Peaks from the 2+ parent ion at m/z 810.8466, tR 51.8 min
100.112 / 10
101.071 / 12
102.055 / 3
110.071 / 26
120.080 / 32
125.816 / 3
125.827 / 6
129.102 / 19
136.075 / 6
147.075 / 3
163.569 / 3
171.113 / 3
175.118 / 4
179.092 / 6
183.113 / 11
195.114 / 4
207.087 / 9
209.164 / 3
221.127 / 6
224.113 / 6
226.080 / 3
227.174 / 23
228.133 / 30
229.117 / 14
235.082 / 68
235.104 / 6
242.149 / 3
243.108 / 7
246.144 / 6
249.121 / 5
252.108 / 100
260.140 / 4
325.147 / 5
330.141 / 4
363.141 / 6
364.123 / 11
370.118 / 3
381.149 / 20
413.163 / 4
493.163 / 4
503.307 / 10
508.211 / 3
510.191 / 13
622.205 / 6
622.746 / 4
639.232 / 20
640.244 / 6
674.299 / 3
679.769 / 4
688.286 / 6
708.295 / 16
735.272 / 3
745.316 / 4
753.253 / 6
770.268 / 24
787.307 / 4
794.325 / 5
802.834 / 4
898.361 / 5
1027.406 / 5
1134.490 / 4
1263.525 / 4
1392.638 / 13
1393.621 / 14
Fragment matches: {"y2 +QV": 246.144, "b2 +NH": 252.108, "b3 +E": 381.149, "b4 +E": 510.191, "b5 +E": 639.232, "b6 +M": 770.268, "b7 +K": 898.361, "b8 +E": 1027.406, "b11++ +FSN": 688.286, "y2-H2O": 228.133, "y2-NH3": 229.117, "y12-NH3++": 745.316, "b2-NH3": 235.082, "b3-H2O": 363.141, "b3-NH3": 364.123, "b4-NH3": 493.163, "b5-NH3": 622.205, "b6-NH3": 753.253, "b10-NH3++": 622.746, "b11-NH3++": 679.769, "a2": 224.113, "int. FS": 235.104, "int. NQ": 243.108, "int. MK": 260.140, "int. SNQ": 330.141, "Imm-Q": 101.071, "Imm-E": 102.055, "Imm-H": 110.071, "Imm-F": 120.080}
Best candidate: NHEEEMKEFSNQV - 99%
Modifications: none
Formula: C67H101N19O26S
Error: -6.1 ppm
Matched intensity: 66%
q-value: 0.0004
Protein match: Keratin, type I cytoskeletal 13 (KRT13, P13646)
Position in protein: 242-254
Organism: Homo sapiens
Peptide ends: one end was not made by the enzyme

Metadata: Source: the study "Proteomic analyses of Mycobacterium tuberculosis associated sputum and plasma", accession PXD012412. Species listed for the study: Mycobacterium tuberculosis and Homo sapiens. Proteomic survey of sputum and blood plasma from people with active tuberculosis, latent tuberculosis and healthy individuals, aiming to find biomarkers that distinguish infection outcomes. Recorded for this sample: extract: FASP tryptic digest. Enzymatic digestion was performed using trypsin. Mass spectrometer Q Exactive, fragmentation HCD.